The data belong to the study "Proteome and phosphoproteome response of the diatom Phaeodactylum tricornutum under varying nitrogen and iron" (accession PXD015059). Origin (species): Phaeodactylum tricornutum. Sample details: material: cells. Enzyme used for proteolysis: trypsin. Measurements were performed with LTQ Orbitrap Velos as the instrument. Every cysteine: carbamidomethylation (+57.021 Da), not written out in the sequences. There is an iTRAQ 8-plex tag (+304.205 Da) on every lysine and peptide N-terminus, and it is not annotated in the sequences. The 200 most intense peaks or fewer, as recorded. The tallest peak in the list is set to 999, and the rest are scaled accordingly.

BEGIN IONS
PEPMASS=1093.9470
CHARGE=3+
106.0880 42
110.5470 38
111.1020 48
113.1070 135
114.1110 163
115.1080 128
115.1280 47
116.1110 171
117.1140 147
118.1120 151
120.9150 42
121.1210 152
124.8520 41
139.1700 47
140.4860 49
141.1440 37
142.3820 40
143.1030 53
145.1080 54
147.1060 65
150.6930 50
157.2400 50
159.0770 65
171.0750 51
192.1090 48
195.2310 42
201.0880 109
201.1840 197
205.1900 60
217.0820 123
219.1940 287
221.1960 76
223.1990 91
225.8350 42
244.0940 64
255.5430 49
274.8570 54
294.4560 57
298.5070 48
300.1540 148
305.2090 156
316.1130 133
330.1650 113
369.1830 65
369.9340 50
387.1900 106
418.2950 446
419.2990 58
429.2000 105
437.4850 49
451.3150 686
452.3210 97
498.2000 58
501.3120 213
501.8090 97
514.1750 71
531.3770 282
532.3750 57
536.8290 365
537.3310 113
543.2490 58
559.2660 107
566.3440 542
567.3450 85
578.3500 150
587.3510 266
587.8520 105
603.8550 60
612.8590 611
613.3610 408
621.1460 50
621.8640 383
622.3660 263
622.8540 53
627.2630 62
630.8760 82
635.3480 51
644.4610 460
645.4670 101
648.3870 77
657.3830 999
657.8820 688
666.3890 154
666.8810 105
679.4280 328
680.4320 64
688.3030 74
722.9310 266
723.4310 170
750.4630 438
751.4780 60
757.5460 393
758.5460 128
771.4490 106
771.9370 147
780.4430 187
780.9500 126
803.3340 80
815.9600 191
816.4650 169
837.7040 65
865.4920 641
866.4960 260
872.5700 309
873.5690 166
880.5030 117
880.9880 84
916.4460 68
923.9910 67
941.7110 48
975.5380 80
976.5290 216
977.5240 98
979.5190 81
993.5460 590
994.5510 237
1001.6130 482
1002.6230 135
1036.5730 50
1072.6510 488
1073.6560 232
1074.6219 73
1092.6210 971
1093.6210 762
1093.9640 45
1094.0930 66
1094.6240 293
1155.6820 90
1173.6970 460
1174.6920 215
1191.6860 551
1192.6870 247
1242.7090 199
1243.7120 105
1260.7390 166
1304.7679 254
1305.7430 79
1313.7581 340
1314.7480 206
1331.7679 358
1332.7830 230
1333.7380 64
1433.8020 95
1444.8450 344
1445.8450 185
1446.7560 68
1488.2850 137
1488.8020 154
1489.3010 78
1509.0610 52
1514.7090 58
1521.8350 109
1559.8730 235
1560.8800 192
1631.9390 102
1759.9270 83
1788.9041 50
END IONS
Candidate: ILLLDEATSALDAESELVVQDALDK (prob. 0.99)
Chemical formula: C130[13C]14H243N33[15N]2O50
Monoisotopic mass: 3278.7958 Da
Observed mass: 3278.819 Da
Order not fixed by the main ion series: A13-S15
Fragment annotation:
  113.1070 tag reporter
  114.1110 tag reporter
  115.1080 tag reporter
  116.1110 tag reporter
  117.1140 tag reporter
  118.1120 tag reporter
  121.1210 tag reporter
  159.0770 internal SA
  201.0880 internal EA
  217.0820 internal ES
  244.0940 internal QD
  300.1540 internal ALD
  305.2090 tag ion
  316.1130 internal DEA
  330.1650 internal SEL
  418.2950 b1
  419.2990 b1+i
  451.3150 y1
  452.3210 y1+i
  531.3770 b2
  566.3440 y2
  567.3450 y2+i
  644.4610 b3
  645.4670 b3+i
  679.4280 y3
  680.4320 y3+i
  750.4630 y4
  757.5460 b4
  758.5460 b4+i
  865.4920 y5
  866.4960 y5+i
  872.5700 b5
  873.5690 b5+i
  975.5380 y6-H2O
  976.5290 y6-NH3
  977.5240 y6-NH3+i
  993.5460 y6
  994.5510 y6+i
  1001.6130 b6
  1002.6230 b6+i
  1072.6510 b7
  1073.6560 b7+i
  1155.6820 b8-H2O
  1173.6970 b8
  1174.6920 b8+i
  1191.6860 y8
  1192.6870 y8+i
  1242.7090 b9-H2O
  1243.7120 b9-H2O+i
  1260.7390 b9
  1304.7679 y9
  1313.7581 b10-H2O
  1331.7679 b10
  1332.7830 b10+i
  1433.8020 y10
  1444.8450 b11
  1445.8450 b11+i
  1559.8730 b12
  1560.8800 b12+i